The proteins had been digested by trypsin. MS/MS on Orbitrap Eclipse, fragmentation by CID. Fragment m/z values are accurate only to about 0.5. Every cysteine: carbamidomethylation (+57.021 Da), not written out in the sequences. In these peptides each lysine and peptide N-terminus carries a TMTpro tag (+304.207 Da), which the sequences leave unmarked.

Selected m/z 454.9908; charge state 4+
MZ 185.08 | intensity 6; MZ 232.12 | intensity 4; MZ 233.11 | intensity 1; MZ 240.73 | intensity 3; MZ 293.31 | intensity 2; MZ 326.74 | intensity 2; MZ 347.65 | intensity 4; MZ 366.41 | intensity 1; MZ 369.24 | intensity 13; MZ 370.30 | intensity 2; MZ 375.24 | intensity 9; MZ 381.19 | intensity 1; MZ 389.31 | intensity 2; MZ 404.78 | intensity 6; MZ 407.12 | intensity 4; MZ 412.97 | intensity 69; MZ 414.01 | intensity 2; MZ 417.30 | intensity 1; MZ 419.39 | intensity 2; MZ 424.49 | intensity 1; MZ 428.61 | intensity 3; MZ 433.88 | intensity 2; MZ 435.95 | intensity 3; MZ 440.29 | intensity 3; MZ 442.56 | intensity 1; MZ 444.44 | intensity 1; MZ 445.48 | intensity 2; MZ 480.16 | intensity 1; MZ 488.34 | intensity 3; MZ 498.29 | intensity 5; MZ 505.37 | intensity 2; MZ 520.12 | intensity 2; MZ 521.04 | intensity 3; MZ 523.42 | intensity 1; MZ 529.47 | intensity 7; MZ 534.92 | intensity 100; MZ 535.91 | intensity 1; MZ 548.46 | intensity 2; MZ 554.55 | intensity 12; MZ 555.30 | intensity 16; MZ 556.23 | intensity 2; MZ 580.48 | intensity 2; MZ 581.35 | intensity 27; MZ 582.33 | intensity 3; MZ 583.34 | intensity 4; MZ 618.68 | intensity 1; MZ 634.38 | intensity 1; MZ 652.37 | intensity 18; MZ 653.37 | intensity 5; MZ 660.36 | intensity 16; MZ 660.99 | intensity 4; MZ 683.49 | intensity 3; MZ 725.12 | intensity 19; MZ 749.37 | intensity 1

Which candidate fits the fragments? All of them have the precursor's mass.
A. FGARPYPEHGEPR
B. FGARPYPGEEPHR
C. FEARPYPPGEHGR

Answer: C (FEARPYPPGEHGR). Number of matched b and y ions: 6 for A, 6 for B and 22 for C.

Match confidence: 99%
Fragment matches: {"534.92": "b6++", "412.97": "y11+++", "581.35": "b2+", "725.12": "b10++", "652.37": "y6+ or b3+", "555.30": "y5+", "660.36": "b9++", "369.24": "y3+", "375.24": "y7++", "404.78": "b4++", "498.29": "y4+", "232.12": "y2+", "683.49": "y12++", "582.33": "b2+ M+1", "505.37": "y9++", "556.23": "y5+ M+1", "370.30": "y3+ M+1"}